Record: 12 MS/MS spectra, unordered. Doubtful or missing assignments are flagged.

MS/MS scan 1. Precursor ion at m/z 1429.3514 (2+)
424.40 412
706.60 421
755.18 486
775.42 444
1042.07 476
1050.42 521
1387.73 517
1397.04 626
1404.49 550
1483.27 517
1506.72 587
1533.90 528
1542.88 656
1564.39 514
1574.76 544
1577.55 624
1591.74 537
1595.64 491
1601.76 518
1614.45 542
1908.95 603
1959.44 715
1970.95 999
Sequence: unidentified

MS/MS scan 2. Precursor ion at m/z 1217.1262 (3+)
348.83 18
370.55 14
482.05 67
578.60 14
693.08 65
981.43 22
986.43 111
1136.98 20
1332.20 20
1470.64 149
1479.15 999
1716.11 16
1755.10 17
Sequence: none found

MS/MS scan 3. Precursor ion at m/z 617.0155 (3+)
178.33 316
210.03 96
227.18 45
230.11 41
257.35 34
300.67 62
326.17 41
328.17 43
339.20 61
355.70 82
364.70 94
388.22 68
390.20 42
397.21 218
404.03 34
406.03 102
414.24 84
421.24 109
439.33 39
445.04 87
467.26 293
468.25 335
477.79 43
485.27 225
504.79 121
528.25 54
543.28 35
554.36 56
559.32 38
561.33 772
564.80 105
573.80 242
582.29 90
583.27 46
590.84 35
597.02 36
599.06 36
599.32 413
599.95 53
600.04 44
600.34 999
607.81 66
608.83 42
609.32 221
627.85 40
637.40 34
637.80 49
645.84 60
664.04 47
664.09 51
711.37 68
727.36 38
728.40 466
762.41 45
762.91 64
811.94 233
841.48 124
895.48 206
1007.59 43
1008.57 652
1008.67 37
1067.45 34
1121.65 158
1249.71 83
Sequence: no confident match

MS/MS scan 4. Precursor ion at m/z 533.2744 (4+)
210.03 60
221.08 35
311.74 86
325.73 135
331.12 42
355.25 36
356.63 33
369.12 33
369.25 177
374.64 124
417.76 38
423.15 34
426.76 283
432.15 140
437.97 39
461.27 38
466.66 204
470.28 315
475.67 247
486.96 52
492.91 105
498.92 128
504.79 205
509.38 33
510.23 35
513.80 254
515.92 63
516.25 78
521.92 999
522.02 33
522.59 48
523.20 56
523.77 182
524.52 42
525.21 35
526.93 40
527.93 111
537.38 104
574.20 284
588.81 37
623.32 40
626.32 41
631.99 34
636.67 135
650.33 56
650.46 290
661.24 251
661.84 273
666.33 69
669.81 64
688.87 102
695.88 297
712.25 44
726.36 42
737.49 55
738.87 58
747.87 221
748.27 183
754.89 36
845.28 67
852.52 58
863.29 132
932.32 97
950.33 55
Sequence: DHGTVLMTVSDKDKEEVVK (uncertain)
Fragment ions: y12 2+ at 688.87, b6 at 623.32, y10 2+ at 588.81, b5 at 510.23

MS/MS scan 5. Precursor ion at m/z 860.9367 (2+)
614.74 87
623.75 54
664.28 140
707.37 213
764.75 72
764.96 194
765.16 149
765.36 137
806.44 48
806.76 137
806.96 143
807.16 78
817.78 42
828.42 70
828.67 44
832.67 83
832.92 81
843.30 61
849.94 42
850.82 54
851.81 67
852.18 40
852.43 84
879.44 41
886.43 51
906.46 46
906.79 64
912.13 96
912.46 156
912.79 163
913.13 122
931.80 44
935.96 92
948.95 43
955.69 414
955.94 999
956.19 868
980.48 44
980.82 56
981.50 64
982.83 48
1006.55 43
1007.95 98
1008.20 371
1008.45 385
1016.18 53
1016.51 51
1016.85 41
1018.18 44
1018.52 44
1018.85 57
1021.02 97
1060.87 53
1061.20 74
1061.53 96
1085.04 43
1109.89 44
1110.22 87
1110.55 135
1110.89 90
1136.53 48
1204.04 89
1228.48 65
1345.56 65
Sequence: no reliable match

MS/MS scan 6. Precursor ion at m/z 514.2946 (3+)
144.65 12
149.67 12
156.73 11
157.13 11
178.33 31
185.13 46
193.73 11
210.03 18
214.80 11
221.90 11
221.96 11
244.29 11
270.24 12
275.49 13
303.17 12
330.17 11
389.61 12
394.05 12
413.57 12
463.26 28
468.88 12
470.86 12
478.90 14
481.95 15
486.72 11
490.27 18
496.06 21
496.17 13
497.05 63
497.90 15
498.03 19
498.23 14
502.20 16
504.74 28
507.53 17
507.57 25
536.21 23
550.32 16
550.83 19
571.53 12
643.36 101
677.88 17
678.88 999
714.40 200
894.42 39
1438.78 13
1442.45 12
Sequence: IAAGEVVERPSSVVK (probable)
Modified residues: none
Elemental formula: C67H117N19O22
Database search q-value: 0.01
Protein's organism: Staphylococcus aureus
Fragment ions: y13 2+ at 678.88, y14 2+ at 714.40, y12 2+ at 643.36, b2 at 185.13, b9 2+ at 463.26, y10 2+ M+1 at 550.83, y10 2+ at 550.32, a2 at 157.13

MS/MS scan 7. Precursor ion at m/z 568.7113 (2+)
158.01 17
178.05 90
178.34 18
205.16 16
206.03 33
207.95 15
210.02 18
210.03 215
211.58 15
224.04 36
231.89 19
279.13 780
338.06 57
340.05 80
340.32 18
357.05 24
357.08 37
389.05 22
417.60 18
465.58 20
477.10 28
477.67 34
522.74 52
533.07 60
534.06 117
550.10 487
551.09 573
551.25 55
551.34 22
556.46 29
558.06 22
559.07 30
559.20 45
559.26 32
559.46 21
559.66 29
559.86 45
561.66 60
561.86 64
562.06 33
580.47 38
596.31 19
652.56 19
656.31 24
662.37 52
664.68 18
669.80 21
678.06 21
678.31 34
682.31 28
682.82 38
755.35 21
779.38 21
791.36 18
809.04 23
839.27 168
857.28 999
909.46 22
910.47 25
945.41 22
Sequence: unidentified

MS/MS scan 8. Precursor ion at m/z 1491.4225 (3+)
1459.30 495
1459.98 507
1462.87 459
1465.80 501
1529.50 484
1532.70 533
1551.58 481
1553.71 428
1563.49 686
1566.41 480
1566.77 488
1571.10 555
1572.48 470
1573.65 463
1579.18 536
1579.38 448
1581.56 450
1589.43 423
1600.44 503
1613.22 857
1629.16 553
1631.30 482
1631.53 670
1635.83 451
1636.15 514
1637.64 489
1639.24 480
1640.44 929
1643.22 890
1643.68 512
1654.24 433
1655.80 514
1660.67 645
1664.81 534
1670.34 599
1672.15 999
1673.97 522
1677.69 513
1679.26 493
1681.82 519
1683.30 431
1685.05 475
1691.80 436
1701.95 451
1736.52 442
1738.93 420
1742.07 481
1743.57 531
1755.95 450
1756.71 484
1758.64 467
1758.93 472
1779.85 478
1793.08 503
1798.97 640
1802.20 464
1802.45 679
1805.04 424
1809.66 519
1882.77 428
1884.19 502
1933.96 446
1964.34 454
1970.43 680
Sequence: not identified

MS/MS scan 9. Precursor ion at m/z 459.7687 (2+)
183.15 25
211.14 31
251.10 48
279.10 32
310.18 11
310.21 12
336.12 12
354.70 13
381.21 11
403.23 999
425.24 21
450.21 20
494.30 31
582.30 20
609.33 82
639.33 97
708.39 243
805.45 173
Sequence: LPVEVYAK (probable)
Modified residues: none
Elemental formula: C44H71N9O12
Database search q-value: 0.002
Protein's organism: Staphylococcus aureus
Fragment ions: y7 2+ at 403.23, y6 at 708.39, y7 at 805.45, y5 at 609.33, b2 at 211.14, a2 at 183.15, internal-PVEV at 425.24, y6 2+ at 354.70, b3 at 310.21, y3 at 381.21

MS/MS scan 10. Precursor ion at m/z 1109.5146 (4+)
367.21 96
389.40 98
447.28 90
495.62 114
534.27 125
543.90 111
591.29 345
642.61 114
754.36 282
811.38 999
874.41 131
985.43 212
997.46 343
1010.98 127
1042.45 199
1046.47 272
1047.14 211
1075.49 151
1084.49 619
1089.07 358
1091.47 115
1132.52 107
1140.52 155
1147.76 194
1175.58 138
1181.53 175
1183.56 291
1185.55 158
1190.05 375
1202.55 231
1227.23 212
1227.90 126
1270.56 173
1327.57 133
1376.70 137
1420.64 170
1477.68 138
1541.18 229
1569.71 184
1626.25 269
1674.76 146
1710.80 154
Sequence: no confident match

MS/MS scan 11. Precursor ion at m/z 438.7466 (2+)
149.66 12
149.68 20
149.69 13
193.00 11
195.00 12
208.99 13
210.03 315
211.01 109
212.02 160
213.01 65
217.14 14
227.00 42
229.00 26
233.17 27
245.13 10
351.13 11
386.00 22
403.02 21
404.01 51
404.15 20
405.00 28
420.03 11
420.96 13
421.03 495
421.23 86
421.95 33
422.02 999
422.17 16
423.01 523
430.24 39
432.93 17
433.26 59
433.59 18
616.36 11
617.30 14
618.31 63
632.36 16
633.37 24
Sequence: M[+15.9949]IINELK (outside chance)
Fragment ions: b5 at 617.30, y5 at 616.36

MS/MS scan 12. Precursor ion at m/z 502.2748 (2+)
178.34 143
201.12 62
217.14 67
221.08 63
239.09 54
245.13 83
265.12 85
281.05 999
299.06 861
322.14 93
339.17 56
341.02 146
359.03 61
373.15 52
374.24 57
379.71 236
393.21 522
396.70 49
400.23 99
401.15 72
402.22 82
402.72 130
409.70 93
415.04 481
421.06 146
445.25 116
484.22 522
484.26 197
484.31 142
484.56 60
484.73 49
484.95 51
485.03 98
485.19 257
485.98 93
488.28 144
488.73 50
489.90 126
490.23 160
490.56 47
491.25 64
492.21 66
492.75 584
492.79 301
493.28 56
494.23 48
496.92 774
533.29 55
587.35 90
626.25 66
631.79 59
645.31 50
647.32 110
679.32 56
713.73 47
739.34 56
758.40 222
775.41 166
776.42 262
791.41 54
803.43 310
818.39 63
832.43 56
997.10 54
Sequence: unidentified

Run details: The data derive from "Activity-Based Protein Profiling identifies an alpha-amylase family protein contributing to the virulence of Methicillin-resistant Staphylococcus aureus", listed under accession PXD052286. Species: Staphylococcus aureus. Recorded for this sample: strain: USA300 JE2; material: cells; medium: tryptic soy agar with 100 mM MgCl2; time: 24 h growth; extract: streptavidin enrichment of probe-labelled proteins. Protein digestion was performed with trypsin. Instrument = LTQ Orbitrap; fragmentation = CID.